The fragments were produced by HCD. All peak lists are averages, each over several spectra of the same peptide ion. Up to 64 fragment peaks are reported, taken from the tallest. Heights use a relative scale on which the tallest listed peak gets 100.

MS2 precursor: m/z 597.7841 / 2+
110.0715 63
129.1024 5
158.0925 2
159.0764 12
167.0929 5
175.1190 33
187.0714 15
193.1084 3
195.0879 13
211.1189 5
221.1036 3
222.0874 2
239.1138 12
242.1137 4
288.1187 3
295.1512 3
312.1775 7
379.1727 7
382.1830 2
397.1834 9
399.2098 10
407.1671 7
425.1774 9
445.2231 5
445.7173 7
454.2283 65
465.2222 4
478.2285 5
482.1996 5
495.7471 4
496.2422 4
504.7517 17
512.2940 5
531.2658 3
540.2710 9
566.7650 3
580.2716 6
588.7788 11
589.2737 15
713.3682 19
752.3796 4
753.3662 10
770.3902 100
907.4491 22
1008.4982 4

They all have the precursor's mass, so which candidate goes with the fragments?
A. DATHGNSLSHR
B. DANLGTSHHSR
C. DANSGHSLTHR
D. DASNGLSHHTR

Candidate A, DATHGNSLSHR. In terms of matched b and y ions, the counts are 15 for A, 6 for B, 6 for C and 5 for D.

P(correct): 99%
Peak assignments:
175.12 → y1
312.18 → y2
399.21 → y3
512.29 → y4
713.37 → y6
770.39 → y7
907.45 → y8
454.23 → y8++
1008.50 → y9
504.75 → y9++
540.27 → y10++
187.07 → b2
288.12 → b3
425.18 → b4
482.20 → b5
158.09 → y1-NH3
295.15 → y2-NH3
382.18 → y3-NH3
752.38 → y7-H2O
753.37 → y7-NH3
445.22 → y8-H2O++
445.72 → y8-NH3++
495.75 → y9-H2O++
496.24 → y9-NH3++
531.27 → y10-H2O++
407.17 → b4-H2O
159.08 → a2
397.18 → a4
588.78 → prec-H2O++
589.27 → prec-NH3++
167.09 → internal-HG-CO
195.09 → internal-HG
211.12 → internal-TH-CO
221.10 → internal-TH-H2O
239.11 → internal-TH
110.07 → immonium H